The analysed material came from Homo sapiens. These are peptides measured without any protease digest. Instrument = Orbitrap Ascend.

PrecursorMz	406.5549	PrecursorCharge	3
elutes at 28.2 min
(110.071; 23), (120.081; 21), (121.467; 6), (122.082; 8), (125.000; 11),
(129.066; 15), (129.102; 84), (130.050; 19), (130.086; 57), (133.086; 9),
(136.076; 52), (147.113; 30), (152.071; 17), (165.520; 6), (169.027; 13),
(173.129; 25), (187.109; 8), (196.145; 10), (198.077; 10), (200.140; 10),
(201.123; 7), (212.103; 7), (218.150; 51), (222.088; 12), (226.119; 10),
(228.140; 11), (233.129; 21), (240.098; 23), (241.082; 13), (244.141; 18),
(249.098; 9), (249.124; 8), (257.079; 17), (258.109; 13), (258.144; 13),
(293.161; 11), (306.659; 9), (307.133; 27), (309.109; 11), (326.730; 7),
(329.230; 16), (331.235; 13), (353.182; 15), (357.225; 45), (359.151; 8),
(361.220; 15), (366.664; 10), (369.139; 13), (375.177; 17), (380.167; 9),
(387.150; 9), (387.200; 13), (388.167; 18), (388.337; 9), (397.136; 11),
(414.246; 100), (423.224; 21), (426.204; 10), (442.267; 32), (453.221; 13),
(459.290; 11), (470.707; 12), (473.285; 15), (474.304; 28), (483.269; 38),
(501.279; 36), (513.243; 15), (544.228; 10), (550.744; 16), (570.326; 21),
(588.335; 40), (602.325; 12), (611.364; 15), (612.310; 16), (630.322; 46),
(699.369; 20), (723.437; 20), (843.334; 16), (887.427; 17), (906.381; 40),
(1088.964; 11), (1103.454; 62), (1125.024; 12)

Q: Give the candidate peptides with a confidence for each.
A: RSLGSEEQIAK (99%)

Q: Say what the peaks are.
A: 129.102 -> y1-H2O | 130.086 -> y1-NH3 | 147.113 -> y1 | 200.140 -> y2-H2O | 201.123 -> y2-NH3 | 218.150 -> y2 | 244.141 -> b2 | 258.144 -> int SLG | 306.659 -> b6-H2O 2+ | 329.230 -> a3 | 331.235 -> y3 | 357.225 -> b3 | 369.139 -> int EEQ-H2O | 387.150 -> int EEQ | 414.246 -> b4 | 442.267 -> y4-NH3 | 459.290 -> y4 | 473.285 -> a5 | 483.269 -> b5-H2O | 501.279 -> b5 | 570.326 -> y5-H2O | 588.335 -> y5 | 602.325 -> a6 | 612.310 -> b6-H2O | 630.322 -> b6 | 699.369 -> y6-H2O | 887.427 -> b8

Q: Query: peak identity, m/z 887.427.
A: At m/z 887.427: b8, corresponding to the first 8 residues (RSLGSEEQ), charge 1+.

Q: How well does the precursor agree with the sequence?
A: The mass error is +1.4 ppm, as the calculated m/z is 406.5543.